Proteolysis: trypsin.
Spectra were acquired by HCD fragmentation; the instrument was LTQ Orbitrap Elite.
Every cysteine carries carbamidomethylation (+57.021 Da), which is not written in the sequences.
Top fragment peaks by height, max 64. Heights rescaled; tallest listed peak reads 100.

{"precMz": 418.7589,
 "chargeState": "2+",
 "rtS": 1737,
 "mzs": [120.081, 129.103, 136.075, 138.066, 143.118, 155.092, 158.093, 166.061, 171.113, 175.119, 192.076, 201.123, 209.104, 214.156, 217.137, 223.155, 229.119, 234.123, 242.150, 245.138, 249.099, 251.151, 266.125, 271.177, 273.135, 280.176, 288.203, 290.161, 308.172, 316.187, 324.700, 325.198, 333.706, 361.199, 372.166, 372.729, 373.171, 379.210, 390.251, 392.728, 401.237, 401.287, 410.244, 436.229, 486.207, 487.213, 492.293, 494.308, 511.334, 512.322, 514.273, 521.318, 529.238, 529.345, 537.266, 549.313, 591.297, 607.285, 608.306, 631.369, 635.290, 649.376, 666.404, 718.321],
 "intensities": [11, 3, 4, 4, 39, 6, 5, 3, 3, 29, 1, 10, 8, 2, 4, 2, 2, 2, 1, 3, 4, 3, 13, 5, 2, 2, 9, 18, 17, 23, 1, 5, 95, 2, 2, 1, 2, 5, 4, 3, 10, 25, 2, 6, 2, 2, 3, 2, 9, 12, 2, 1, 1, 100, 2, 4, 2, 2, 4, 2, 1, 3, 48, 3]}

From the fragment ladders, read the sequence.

Precursor m/z 418.7589 at 2+ works out to 835.503 Da neutral mass.

y ladder (C-terminus first), start = water + proton (19.018):
y1 175.119: +156.101 = R
y2 288.203: +113.084 = L/I
y3 401.287: +113.084 = L/I
y4 529.345: +128.058 = Q
y5 666.404: +137.059 = H
Beyond the last y ion, up to the whole peptide (MH+): 170.11 = possibly A + V, or G + L/I

b ions: N-terminus first, starting mass one proton (1.007):
b2 171.113: +170.106 = possibly A + V, or G + L/I
b3 308.172: +137.059 = H
b4 436.229: +128.057 = Q
b5 549.313: +113.084 = L/I
Last b ion to whole peptide (MH+, less water): 269.19 = possibly L/I + R

So far the sequence reads <170.106>HQLLR, with masses in place of the unread parts. Leu and Ile weigh the same, so both are written L.

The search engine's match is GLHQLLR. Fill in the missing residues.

The gap of 170.106 is GL, calculated 170.106.
Whole peptide: calculated 835.503 Da, measured 835.503.

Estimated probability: 0.99
Identified fragments:
a2: 143.118
y1-NH3: 158.093
b2: 171.113
y1: 175.119
internal QL-CO: 214.156
internal LH-CO: 223.155
internal QL: 242.150
internal LH: 251.151
internal HQ: 266.125
y2-NH3: 271.177
a3: 280.176
y2: 288.203
b3-H2O: 290.161
b3: 308.172
y5(2+): 333.706
internal LHQ: 379.210
y6(2+): 390.251
y3: 401.287
precursor-NH3(2+): 410.244
b4: 436.229
internal LHQL: 492.293
y4-H2O: 511.334
y4-NH3: 512.322
a5: 521.318
y4: 529.345
b5: 549.313
y5-NH3: 649.376
y5: 666.404